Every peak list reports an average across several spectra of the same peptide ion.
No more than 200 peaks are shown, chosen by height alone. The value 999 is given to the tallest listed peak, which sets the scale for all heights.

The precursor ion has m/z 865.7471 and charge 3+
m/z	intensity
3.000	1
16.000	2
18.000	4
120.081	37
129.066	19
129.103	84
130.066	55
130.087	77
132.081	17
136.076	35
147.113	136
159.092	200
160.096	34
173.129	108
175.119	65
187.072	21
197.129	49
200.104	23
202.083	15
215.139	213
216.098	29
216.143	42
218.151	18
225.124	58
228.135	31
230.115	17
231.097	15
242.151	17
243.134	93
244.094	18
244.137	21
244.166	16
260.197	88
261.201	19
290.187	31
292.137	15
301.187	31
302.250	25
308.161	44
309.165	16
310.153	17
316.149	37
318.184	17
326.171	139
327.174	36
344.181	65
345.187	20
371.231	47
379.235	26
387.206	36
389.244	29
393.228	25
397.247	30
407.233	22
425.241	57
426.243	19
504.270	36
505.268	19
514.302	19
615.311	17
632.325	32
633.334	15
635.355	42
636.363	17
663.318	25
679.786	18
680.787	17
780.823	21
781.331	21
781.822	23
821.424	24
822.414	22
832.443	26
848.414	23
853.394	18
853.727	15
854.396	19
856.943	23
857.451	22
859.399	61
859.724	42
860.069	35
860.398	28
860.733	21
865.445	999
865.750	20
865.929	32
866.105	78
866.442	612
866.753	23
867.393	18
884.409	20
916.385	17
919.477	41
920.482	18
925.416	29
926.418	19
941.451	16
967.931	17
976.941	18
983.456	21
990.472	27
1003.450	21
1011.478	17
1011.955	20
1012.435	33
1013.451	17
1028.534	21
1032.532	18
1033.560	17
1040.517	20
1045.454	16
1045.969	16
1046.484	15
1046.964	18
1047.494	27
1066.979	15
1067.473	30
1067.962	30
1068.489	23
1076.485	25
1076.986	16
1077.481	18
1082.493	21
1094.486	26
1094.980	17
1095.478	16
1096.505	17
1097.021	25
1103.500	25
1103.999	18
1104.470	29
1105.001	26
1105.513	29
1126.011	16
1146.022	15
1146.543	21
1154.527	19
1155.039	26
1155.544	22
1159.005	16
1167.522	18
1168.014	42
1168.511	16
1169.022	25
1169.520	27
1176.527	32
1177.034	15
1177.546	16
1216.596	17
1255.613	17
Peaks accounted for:
  147.113 y1+
  260.197 y2+
  389.244 y3+
  504.270 y4+
  632.325 y5+
  832.443 y7+
  919.477 y8+
  243.134 b2+
  344.181 b3+
  129.103 y1-H2O+
  130.087 y1-NH3+
  371.231 y3-H2O+
  867.393 y16-H2O++
  1068.489 y20-NH3++
  225.124 b2-H2O+
  326.171 b3-H2O+
  425.241 b4-H2O+
  215.139 a2+
  860.069 parent-NH3+++
  865.750 parent+++
  316.149 int(DLS)
  216.143 a2+ M+1
  244.137 b2+ M+1
  261.201 y2+ M+1
  327.174 b3-H2O+ M+1
  345.187 b3+ M+1
  426.243 b4-H2O+ M+1
  505.268 y4+ M+1
  633.334 y5+ M+1
  860.398 parent-NH3+++ M+1
  860.733 parent-NH3+++ M+2
  920.482 y8+ M+1
Peptide call: ELTVQATTGTNSDS[+43.0058]DLSSIQDEIK
Certainty: probable
Calculated monoisotopic mass: 2594.2195 Da
Intensity explained: 26%
Bonds covered: 9 of 23
Order not shown by the fragments: E1-L2, V4-L16, S18-I19

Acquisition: Sampled organism(s): Escherichia coli. Which fragmentation method? HCD.